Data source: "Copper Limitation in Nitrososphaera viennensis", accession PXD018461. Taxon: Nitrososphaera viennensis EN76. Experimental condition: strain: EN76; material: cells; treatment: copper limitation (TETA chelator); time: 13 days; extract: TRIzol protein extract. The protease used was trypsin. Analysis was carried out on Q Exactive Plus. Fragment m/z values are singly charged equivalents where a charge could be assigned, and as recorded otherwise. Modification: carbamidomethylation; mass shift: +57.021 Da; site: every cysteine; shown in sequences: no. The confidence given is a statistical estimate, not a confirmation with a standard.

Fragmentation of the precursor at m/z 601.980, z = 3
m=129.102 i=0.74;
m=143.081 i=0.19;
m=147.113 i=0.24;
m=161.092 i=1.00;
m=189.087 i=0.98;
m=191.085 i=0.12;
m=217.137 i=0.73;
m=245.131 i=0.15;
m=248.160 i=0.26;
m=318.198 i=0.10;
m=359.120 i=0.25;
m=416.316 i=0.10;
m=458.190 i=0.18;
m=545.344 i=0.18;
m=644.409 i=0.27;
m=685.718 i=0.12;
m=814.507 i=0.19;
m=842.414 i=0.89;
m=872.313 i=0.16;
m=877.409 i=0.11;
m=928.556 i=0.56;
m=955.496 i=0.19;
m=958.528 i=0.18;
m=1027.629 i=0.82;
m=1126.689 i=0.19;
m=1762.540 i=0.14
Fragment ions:
  147.113 y1 +K
  545.344 y4 +LER
  644.409 y5 +V
  814.507 y7 +GI
  928.556 y8 +N
  1027.629 y9 +V
  1126.689 y10 +V
  189.087 b2 +TS
  129.102 y1-18
  161.092 a2
  359.120 internal DDQ
  458.190 internal DDQV
Plausible peptides:
1) TSMDDQVVNGIVLERK | very strong, 99%
Mods: none; Chemical formula: C75H130N22O27S; Monoisotopic mass: 1802.9196 Da; Matched intensity: 62%; Bond coverage: 8 of 15; Taxon: Nitrososphaera viennensis